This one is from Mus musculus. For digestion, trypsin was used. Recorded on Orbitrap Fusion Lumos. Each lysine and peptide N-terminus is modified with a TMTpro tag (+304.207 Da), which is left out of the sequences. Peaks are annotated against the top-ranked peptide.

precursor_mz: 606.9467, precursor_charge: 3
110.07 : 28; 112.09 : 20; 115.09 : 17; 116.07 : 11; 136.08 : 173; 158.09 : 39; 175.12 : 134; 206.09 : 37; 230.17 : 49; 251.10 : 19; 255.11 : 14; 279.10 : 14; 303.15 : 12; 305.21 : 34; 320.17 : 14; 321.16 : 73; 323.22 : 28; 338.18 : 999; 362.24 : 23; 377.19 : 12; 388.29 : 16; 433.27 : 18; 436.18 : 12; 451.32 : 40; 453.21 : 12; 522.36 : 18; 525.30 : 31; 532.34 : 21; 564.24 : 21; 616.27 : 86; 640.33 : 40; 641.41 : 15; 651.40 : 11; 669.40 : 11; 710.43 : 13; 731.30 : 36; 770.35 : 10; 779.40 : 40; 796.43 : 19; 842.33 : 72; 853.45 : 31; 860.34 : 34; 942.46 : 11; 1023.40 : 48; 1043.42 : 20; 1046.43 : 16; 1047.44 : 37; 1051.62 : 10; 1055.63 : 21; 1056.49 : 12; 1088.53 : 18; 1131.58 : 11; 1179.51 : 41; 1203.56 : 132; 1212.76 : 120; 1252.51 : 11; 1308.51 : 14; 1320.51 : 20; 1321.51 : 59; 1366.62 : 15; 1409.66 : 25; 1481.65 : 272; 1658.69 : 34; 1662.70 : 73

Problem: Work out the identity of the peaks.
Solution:
| m/z | ion |
|---|---|
| 175.12 | y1 |
| 338.18 | y2 |
| 453.21 | y3 |
| 616.27 | y4 |
| 731.30 | y5 |
| 860.34 | y6 |
| 1023.40 | y7 |
| 1179.51 | y8 |
| 362.24 | b1 |
| 525.30 | b2 |
| 640.33 | b3 |
| 796.43 | b4 |
| 1088.53 | b6 |
| 1203.56 | b7 |
| 1366.62 | b8 |
| 1481.65 | b9 |
| 158.09 | y1-NH3 |
| 320.17 | y2-H2O |
| 321.16 | y2-NH3 |
| 436.18 | y3-NH3 |
| 842.33 | y6-H2O |
| 779.40 | b4-NH3 |
| 942.46 | b5-NH3 |
| 251.10 | internal YD-CO |
| 279.10 | internal YD |
| 564.24 | internal DRYE |
| 112.09 | Imm-R-NH3 |
| 136.08 | Imm-Y |
| 305.21 | cleaved tag |

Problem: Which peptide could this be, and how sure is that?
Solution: GYDRYEDYDYR
Probability: 0.99
Alternatives: none close

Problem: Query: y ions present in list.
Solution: y1, y2, y3, y4, y5, y6, y7 and y8.

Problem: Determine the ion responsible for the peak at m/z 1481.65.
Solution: Assignment for m/z 1481.65: b9, i.e. the first 9 residues (GYDRYEDYD), charge 1+.